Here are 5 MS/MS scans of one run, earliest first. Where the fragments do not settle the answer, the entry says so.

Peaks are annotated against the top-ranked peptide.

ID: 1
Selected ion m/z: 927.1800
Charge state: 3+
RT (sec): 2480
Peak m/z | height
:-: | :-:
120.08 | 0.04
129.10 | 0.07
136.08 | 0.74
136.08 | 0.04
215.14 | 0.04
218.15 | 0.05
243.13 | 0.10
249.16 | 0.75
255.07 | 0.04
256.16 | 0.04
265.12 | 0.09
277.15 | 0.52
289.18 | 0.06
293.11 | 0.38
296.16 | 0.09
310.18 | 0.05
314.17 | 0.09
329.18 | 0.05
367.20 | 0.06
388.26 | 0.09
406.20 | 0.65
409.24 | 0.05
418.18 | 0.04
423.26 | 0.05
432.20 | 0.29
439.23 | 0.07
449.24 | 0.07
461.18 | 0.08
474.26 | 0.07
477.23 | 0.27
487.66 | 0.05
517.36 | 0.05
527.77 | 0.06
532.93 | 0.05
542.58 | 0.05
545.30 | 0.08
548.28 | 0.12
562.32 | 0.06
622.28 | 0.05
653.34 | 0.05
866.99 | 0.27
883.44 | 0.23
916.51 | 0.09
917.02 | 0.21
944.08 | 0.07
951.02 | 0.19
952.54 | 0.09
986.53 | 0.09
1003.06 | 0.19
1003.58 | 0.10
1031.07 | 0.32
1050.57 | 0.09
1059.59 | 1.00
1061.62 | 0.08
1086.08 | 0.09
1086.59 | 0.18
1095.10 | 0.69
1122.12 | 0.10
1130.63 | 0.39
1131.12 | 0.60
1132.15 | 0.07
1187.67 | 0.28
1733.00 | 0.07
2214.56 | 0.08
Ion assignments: 218.15: y2+, 289.18: y3+, 388.26: y4+, 1733.00: y17+, 866.99: y17++, 916.51: y18++, 1031.07: y21++, 1059.59: y22++, 1095.10: y23++, 1130.63: y24++, 277.15: b2+, 406.20: b3+, 129.10: y1-H2O+, 1050.57: y22-H2O++, 1086.08: y23-H2O++, 1086.59: y23-NH3++, 1122.12: y24-NH3++, 249.16: a2+, 215.14: internal-EL-CO, 243.13: internal-EL, 256.16: internal-LAA, 265.12: internal-YE-CO, 293.11: internal-YE, 296.16: internal-ELA-H2O, 314.17: internal-ELA, 329.18: internal-LNT, 477.23: internal-YELA, 120.08: immonium F, 136.08: immonium Y, 917.02: y18++ iso1, 1131.12: y24++ iso1
Sequence: IYELAAGGTAVGTGLNTRIGFAEKVAAK as its M+1 isotope (0.90)
Chemical formula: C124H204N34O38
Taxon: Homo sapiens

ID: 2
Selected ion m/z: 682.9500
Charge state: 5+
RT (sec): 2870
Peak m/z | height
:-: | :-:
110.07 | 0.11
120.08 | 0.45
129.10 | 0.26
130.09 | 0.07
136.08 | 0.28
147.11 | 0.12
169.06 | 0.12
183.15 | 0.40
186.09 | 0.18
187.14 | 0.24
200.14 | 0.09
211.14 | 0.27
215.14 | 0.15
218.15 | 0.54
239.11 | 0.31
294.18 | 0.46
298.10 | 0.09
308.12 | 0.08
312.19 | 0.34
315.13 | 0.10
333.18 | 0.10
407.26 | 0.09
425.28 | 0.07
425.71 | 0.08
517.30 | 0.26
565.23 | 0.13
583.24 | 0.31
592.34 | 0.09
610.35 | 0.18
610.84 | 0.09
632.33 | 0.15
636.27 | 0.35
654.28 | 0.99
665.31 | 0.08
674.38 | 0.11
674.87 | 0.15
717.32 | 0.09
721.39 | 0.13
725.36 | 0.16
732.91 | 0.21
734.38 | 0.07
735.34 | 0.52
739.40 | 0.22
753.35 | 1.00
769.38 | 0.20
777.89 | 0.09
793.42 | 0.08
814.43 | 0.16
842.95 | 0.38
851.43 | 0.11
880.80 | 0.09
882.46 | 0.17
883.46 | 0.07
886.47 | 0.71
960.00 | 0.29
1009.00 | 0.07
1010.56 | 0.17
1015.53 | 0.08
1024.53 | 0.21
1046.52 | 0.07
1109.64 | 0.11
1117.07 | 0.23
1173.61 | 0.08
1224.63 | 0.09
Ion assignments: 147.11: y1+, 882.46: y7+, 1010.56: y8+, 1109.64: y9+, 732.91: y12++, 814.43: y13++, 842.95: y14++, 886.47: y15++, 960.00: y16++, 1024.53: y17++, 1117.07: y19++, 1173.61: y20++, 239.11: b2+, 583.24: b5+, 654.28: b6+, 753.35: b7+, 425.71: b8++, 129.10: y1-H2O+, 130.09: y1-NH3+, 200.14: y3-NH3++, 610.35: y10-H2O++, 610.84: y10-NH3++, 674.38: y11-H2O++, 674.87: y11-NH3++, 1015.53: y17-H2O++, 565.23: b5-H2O+, 636.27: b6-H2O+, 735.34: b7-H2O+, 1046.52: b10-H2O+, 725.36: a7+, 183.15: internal-PL-CO, 186.09: internal-GQ, 187.14: internal-LT-CO, 211.14: internal-PL, 215.14: internal-LT, 294.18: internal-PLT-H2O, 308.12: internal-SGY, 312.19: internal-PLT, 315.13: internal-QDA, 425.28: internal-PLTL, 110.07: immonium H, 120.08: immonium F, 136.08: immonium Y
Sequence: THTQDAVPLTLGQEFSGYVQQVKYAMTRIK as its M+1 isotope (0.80) or THTQDAVPLTLGQ(deam)EFSGYVQQVKYAMTRIK (0.10)
Taxon: Homo sapiens

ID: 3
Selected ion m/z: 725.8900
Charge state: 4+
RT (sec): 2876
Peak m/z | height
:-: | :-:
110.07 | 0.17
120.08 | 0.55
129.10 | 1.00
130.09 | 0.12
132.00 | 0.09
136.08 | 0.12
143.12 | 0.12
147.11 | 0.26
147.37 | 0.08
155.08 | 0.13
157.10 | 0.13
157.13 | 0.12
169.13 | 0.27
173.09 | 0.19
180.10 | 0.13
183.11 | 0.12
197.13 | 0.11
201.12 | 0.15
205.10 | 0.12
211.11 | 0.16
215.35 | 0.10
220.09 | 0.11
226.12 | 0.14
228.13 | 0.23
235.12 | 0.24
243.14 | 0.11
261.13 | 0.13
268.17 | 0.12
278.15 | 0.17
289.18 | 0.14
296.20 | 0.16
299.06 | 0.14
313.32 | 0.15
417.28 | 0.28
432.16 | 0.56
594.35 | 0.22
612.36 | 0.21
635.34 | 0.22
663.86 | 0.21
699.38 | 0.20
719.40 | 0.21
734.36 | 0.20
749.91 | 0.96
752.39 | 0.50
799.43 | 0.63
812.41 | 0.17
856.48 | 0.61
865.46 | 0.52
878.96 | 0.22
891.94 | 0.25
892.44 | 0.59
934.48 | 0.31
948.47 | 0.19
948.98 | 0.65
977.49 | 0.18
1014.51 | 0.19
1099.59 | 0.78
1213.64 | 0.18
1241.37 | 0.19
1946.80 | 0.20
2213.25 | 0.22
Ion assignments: 147.11: y1+, 289.18: y3+, 417.28: y4+, 752.39: y7+, 865.46: y8+, 1099.59: y10+, 1213.64: y11+, 663.86: y12++, 699.38: y13++, 749.91: y14++, 799.43: y15++, 228.13: b2+, 129.10: y1-H2O+, 130.09: y1-NH3+, 201.12: y2-NH3+, 211.11: b2-NH3+, 110.07: immonium H, 136.08: immonium Y
Sequence: INKLM(ox)NESLMLVTALNPHIGYDKAAK (0.45) or INKLMNESLM(ox)LVTALNPHIGYDKAAK (0.45)
The site of the modification is ambiguous.
Taxon: Homo sapiens

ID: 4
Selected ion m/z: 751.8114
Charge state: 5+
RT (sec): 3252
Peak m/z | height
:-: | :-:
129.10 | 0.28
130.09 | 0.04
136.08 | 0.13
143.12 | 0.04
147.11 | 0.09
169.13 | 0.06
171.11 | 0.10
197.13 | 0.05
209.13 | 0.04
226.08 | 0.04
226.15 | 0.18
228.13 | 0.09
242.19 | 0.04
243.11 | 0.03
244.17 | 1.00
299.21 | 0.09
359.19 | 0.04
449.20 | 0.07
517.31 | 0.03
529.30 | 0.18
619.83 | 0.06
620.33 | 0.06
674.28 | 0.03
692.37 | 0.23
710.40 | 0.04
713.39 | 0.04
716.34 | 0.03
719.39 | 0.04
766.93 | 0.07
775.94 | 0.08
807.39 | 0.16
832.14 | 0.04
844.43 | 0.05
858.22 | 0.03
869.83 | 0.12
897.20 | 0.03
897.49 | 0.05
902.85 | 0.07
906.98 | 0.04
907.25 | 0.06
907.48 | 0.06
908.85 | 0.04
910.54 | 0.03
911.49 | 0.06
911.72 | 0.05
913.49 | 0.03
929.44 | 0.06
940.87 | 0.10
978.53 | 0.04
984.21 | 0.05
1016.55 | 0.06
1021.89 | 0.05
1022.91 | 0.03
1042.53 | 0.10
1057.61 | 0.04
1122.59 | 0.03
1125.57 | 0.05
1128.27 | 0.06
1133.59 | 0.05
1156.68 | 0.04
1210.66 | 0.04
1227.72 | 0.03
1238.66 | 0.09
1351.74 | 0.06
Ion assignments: 147.11: y1+, 244.17: y2+, 359.19: y3+, 529.30: y5+, 692.37: y6+, 807.39: y7+, 171.11: b2+, 228.13: b3+, 713.39: b7+, 844.43: b8+, 1042.53: b10+, 1238.66: b12+, 619.83: b12++, 1351.74: b13+, 775.94: b15++, 869.83: b25+++, 902.85: b26+++, 940.87: b27+++, 1021.89: b29+++, 129.10: y1-H2O+, 130.09: y1-NH3+, 226.15: y2-H2O+, 766.93: b15-H2O++, 143.12: a2+, 1210.66: a12+, 169.13: internal-PV-CO, 197.13: internal-PV, 242.19: internal-IK, 243.11: internal-NQ, 449.20: internal-DYGL, 136.08: immonium Y, 620.33: b12++ iso1
Sequence: IGGVTERMPTPVIKAFGILKRAAAEVNQDYGLDPK (0.99)
Chemical formula: C168H276N46O49S
Taxon: Homo sapiens

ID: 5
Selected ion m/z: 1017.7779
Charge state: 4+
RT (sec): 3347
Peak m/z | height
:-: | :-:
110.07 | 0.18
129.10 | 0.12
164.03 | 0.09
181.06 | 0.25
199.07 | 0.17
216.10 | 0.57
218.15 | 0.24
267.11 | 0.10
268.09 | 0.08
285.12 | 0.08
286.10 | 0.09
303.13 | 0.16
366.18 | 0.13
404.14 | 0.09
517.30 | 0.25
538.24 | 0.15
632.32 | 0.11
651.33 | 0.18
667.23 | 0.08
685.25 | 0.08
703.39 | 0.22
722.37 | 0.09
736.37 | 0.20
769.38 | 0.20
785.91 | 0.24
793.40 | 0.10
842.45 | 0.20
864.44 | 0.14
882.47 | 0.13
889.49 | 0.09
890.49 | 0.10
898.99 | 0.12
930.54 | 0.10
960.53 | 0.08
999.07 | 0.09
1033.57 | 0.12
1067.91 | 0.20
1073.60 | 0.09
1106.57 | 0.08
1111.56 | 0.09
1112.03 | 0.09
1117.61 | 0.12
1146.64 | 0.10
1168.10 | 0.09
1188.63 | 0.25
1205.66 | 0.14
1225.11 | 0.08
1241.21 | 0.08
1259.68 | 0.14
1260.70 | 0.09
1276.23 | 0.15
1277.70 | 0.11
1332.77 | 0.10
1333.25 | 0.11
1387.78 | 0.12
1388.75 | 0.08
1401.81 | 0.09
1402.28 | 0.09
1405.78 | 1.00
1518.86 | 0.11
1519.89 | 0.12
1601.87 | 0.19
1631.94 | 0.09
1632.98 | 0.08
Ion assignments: 218.15: y2+, 517.30: y5+, 632.32: y6+, 769.38: y7+, 882.47: y8+, 1405.78: y13+, 703.39: y13++, 1518.86: y14+, 1631.94: y15+, 930.54: y17++, 999.07: y18++, 1276.23: y24++, 1332.77: y25++, 1067.91: y30+++, 216.10: b2+, 303.13: b3+, 129.10: y1-H2O+, 1387.78: y13-H2O+, 1388.75: y13-NH3+, 199.07: b2-NH3+, 285.12: b3-H2O+, 286.10: b3-NH3+, 267.11: internal-HE, 366.18: internal-EVH, 404.14: internal-SSND, 538.24: internal-PTAMH, 651.33: internal-PTAMHI, 110.07: immonium H
Sequence: SQSSNDTFPTAMHIAAAIEVHEVLLPGLQKLHDALDAK (0.90)
Chemical formula: C179H287N49O57S
Taxon: Homo sapiens

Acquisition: Sample from Homo sapiens. Cleaved with trypsin. Dissociation method: HCD.